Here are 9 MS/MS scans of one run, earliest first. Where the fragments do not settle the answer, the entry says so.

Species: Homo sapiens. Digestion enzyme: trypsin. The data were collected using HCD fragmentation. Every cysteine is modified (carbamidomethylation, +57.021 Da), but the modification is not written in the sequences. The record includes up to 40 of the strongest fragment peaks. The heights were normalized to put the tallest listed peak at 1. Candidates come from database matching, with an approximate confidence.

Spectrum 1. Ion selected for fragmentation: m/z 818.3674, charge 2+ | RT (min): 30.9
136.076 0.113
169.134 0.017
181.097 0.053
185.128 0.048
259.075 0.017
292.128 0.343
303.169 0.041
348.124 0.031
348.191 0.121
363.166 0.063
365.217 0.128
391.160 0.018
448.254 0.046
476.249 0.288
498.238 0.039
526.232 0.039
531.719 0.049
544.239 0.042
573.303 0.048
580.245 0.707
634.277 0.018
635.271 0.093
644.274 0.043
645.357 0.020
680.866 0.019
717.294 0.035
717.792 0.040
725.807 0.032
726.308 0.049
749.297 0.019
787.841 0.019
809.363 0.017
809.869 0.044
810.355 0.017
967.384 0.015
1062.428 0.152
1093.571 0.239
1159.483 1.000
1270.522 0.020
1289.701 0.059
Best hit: IAYQPPSEDSDQER via the M+1 peak - 90%
Annotation: 136.08 = immonium Y, 185.13 = b2, 292.13 = YQ internal, 348.19 = b3, 363.17 = AYQ internal, 448.25 = a4, 476.25 = b4, 531.72 = y9++, 573.30 = b5, 580.25 = y10++, 634.28 = y5, 635.27 = y11-H2O++, 644.27 = y11++, 717.29 = y12-NH3++, 717.79 = y12-NH3++ 13C, 725.81 = y12++, 726.31 = y12++ 13C, 749.30 = y6, 1062.43 = y9, 1159.48 = y10, 1270.52 = y11-NH3

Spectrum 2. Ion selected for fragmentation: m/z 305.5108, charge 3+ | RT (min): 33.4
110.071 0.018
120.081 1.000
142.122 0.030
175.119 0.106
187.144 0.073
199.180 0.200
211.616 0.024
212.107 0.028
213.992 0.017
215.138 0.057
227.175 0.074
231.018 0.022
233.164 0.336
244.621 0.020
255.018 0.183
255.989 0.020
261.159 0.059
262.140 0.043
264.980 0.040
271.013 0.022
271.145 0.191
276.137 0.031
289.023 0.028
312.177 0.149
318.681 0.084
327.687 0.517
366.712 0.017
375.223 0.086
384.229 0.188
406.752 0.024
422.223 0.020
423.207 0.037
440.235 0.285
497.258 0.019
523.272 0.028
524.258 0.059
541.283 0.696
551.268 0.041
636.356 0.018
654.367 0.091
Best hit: FLLTQHR - 99%
Annotation: 110.07 = immonium H, 120.08 = immonium F, 175.12 = y1, 187.14 = LT-CO internal, 199.18 = LL-CO internal, 212.11 = y3-NH3++, 215.14 = LT internal, 227.18 = LL internal, 233.16 = a2, 261.16 = b2, 262.14 = y4-H2O++, 271.15 = y4++, 312.18 = y2, 318.68 = y5-H2O++, 327.69 = y5++, 375.22 = y6-H2O++, 384.23 = y6++, 422.22 = y3-H2O, 423.21 = y3-NH3, 440.24 = y3, 523.27 = y4-H2O, 524.26 = y4-NH3, 541.28 = y4, 636.36 = y5-H2O, 654.37 = y5

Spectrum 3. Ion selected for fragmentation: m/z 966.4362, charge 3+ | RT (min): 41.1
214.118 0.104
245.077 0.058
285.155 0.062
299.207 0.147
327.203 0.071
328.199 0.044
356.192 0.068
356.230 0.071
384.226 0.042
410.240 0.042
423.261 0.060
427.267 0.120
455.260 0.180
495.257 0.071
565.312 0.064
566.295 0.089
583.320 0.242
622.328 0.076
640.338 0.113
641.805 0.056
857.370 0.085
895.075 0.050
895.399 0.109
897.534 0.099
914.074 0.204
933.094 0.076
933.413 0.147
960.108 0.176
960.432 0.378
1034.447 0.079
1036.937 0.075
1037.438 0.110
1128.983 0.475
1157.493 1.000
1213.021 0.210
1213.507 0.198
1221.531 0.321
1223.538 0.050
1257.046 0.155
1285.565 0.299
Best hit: VGGLGAQGPSGSSEWEDEQSEYSDIRR via the M+1 peak - 90%
Annotation: 214.12 = b3, 245.08 = ED internal, 285.16 = GGLG internal, 299.21 = a4, 327.20 = b4, 356.23 = a5, 384.23 = b5, 427.27 = a6, 455.26 = b6, 565.31 = b7-H2O, 566.30 = b7-NH3, 583.32 = b7, 622.33 = b8-H2O, 640.34 = b8, 641.81 = y10++, 914.07 = y25+++, 960.11 = p-H2O+++, 960.43 = p-NH3+++, 1036.94 = y17++, 1037.44 = y17++ 13C, 1128.98 = y19++, 1157.49 = y20++, 1213.02 = y21-NH3++, 1221.53 = y21++, 1257.05 = y22++, 1285.57 = y23++

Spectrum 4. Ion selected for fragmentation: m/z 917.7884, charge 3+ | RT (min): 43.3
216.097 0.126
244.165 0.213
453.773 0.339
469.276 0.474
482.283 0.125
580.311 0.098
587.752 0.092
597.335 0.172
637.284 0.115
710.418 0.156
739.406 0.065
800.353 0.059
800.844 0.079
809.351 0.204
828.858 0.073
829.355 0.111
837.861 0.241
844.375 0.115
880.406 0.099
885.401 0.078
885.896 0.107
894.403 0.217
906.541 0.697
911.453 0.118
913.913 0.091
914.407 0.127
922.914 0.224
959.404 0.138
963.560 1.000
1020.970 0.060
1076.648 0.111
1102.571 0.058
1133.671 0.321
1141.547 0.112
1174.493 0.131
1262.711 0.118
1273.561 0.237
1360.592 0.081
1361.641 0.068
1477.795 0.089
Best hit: TREDNDLDSQVSQEGLGPVLQPQPK via the M+1 peak - 90%
Annotation: 216.10 = SQ internal, 244.17 = y2, 453.77 = y8++, 469.28 = y4, 482.28 = y9++, 580.31 = y5-NH3, 587.75 = b10++, 597.34 = y5, 637.28 = b11++, 710.42 = y6, 739.41 = y14++, 800.35 = b14-H2O++, 800.84 = b14-NH3++, 809.35 = b14++, 828.86 = b15-H2O++, 829.36 = b15-NH3++, 837.86 = b15++, 844.38 = b7, 885.40 = b16-H2O++, 885.90 = b16-NH3++, 894.40 = b16++, 906.54 = y8, 911.45 = p-H2O+++, 913.91 = b17-H2O++, 914.41 = b17-NH3++, 922.91 = b17++, 959.40 = b8, 963.56 = y9, 1020.97 = b19++, 1076.65 = y10, 1133.67 = y11, 1141.55 = b21++, 1174.49 = b10, 1262.71 = y12, 1273.56 = b11, 1360.59 = b12, 1477.80 = y14

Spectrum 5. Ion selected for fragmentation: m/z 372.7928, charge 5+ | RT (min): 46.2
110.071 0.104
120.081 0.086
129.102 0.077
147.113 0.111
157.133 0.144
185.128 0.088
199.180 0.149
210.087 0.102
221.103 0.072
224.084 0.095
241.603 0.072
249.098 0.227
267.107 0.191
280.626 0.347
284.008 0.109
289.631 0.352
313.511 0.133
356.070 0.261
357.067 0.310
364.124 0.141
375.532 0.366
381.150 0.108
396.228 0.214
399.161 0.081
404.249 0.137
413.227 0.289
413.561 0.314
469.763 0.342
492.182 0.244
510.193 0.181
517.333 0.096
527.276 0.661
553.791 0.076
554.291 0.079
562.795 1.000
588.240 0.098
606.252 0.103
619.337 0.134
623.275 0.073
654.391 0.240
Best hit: EHNQ(+0.98)LLADFHHIGSIK - 55% or EHN(+0.98)QLLADFHHIGSIK - 45%
The site of the modification is ambiguous.
Annotation under the best match: 110.07 = immonium H, 120.08 = immonium F, 129.10 = y1-H2O, 147.11 = y1, 157.13 = LA-CO internal, 185.13 = LA internal, 249.10 = b2-H2O, 267.11 = b2, 313.51 = y8+++, 364.12 = b3-NH3, 375.53 = y10+++, 381.15 = b3, 396.23 = y7++, 404.25 = y4, 413.23 = y11+++, 413.56 = y11+++ 13C, 469.76 = y8++, 492.18 = b4-H2O, 510.19 = b4, 517.33 = y5, 527.28 = y9++, 553.79 = y10-H2O++, 554.29 = y10-H2O++ 13C, 562.80 = y10++, 606.25 = b5-NH3, 619.34 = y11++, 623.28 = b5, 654.39 = y6

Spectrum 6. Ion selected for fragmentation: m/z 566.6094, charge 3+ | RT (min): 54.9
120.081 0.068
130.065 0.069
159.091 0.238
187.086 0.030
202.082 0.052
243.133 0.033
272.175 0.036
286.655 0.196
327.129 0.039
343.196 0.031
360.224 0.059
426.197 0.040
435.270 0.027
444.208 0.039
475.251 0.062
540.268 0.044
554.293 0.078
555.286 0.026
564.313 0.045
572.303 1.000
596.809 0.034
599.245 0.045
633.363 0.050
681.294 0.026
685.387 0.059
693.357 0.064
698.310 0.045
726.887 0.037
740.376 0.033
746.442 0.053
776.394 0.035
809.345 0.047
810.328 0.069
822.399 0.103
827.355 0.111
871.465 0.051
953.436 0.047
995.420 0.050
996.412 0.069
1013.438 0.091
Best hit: NSSYFVEWIPN(+0.98)NVK - 95%
Annotation: 120.08 = immonium F, 159.09 = immonium W, 202.08 = b2, 286.66 = y5++, 327.13 = PN(+0.98)N internal, 343.20 = y6++, 360.22 = y3, 426.20 = PN(+0.98)NV internal, 475.25 = y4, 572.30 = y5, 599.25 = b5, 685.39 = y6, 698.31 = b6, 809.35 = b7-H2O, 810.33 = b7-NH3, 827.36 = b7, 871.47 = y7, 995.42 = b8-H2O, 996.41 = b8-NH3, 1013.44 = b8

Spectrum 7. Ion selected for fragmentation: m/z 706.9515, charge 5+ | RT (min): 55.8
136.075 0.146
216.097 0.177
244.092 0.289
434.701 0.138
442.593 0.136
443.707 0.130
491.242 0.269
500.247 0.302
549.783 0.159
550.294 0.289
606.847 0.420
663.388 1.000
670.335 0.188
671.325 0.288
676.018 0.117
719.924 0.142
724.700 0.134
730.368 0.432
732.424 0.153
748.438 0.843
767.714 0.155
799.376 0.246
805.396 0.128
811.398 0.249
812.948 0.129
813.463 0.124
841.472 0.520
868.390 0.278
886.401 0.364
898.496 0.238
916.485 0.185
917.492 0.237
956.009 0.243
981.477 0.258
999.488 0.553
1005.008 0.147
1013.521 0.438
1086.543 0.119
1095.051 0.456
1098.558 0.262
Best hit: FAHTNVESLVNEYDDNGEGIILFRPSHLTNK via the M+1 peak - 90%
Annotation: 136.08 = immonium Y, 216.10 = TN internal, 244.09 = NE internal, 434.70 = b8-H2O++, 442.59 = y11+++, 443.71 = b8++, 491.24 = b9-H2O++, 500.25 = b9++, 549.78 = b10++, 606.85 = y10++, 663.39 = y11++, 670.34 = b6, 671.33 = b12++, 676.02 = y18+++, 719.92 = y12++, 730.37 = y19+++, 748.44 = y13++, 799.38 = b7, 811.40 = y21+++, 841.47 = y15++, 868.39 = b8-H2O, 886.40 = b8, 898.50 = y16++, 956.01 = y17++, 981.48 = b9-H2O, 999.49 = b9, 1005.01 = y18-NH3++, 1013.52 = y18++, 1086.54 = y19-NH3++, 1095.05 = y19++, 1098.56 = b10

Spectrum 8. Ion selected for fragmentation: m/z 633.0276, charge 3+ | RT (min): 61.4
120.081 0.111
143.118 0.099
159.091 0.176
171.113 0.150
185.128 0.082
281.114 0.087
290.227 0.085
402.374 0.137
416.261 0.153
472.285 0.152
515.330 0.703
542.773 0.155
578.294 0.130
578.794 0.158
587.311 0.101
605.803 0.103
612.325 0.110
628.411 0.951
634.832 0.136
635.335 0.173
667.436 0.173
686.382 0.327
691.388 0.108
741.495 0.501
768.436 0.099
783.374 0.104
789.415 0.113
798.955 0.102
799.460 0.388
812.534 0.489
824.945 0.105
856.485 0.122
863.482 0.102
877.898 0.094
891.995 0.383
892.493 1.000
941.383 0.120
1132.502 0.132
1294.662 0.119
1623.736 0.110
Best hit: LGEDLNKWQALLVQIR via the M+1 peak - 90%
Annotation: 143.12 = a2, 159.09 = immonium W, 171.11 = b2, 185.13 = AL internal, 416.26 = y3, 515.33 = y4, 542.77 = b9++, 578.29 = b10++, 578.79 = b10++ 13C, 628.41 = y5, 634.83 = b11++, 635.34 = b11++ 13C, 691.39 = b12++, 741.50 = y6, 798.96 = y13++, 799.46 = y13++ 13C, 812.53 = y7, 863.48 = y14++, 892.00 = y15++, 892.49 = y15++ 13C

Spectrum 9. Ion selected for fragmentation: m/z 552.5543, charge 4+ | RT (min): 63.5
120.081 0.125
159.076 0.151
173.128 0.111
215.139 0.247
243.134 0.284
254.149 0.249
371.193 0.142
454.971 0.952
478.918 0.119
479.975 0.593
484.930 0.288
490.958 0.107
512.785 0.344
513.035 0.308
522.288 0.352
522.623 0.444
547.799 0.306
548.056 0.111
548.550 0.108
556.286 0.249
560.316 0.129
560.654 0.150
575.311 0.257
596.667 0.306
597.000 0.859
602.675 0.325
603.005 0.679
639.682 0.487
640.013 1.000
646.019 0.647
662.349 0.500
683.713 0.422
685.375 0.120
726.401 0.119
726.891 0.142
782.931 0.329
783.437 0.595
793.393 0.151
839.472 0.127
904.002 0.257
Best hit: ASLEQLLQVLHSTTPHYIR via the M+1 peak - 90%
Annotation: 159.08 = b2, 254.15 = b3-H2O, 371.19 = y9+++, 512.79 = y17++++, 513.04 = y17++++ 13C, 522.29 = y13+++, 522.62 = y13+++ 13C, 547.80 = p-H2O++++, 548.06 = p-NH3++++, 556.29 = y9++, 602.68 = y15+++, 603.01 = y15+++ 13C, 685.38 = y5, 726.40 = y12++, 782.93 = y13++, 783.44 = y13++ 13C, 839.47 = y14++